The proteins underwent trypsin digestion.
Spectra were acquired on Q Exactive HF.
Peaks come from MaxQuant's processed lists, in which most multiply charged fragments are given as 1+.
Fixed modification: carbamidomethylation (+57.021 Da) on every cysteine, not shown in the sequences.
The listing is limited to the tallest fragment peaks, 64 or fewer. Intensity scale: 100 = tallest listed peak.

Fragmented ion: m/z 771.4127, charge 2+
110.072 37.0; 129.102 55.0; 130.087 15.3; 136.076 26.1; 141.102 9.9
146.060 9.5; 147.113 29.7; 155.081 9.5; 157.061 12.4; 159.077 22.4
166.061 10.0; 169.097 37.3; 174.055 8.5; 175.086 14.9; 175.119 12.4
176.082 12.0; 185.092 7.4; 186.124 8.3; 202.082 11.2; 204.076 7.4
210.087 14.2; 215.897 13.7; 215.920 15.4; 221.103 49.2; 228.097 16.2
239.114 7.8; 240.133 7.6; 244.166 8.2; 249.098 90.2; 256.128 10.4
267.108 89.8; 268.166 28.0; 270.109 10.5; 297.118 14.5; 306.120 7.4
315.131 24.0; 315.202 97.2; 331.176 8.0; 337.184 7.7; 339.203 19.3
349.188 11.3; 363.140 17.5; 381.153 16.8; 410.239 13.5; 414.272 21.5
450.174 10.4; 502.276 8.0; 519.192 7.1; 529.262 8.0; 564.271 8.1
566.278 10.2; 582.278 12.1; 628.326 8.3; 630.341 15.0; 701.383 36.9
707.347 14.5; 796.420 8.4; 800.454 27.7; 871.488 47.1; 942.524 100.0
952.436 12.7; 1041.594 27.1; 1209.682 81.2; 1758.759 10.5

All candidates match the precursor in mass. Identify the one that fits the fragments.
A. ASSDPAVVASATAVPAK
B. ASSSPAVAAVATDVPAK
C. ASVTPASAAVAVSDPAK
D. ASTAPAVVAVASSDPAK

B. Per candidate, the matched b and y ions number 4 for A, 11 for B, 3 for C and 3 for D.

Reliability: 0.99
Peak assignments: [(129.102, "y1-H2O"), (130.087, "y1-NH3"), (141.102, "int PA-CO"), (147.113, "y1"), (159.077, "b2"), (169.097, "int PA"), (185.092, "int SP"), (228.097, "b3-H2O"), (256.128, "int SPA"), (268.166, "int PAV"), (315.131, "b4-H2O"), (315.202, "y3"), (339.203, "int PAVA"), (410.239, "int PAVAA"), (414.272, "y4"), (630.341, "y6"), (701.383, "y7"), (800.454, "y8"), (871.488, "y9"), (942.524, "y10"), (1041.594, "y11"), (1209.682, "y13")]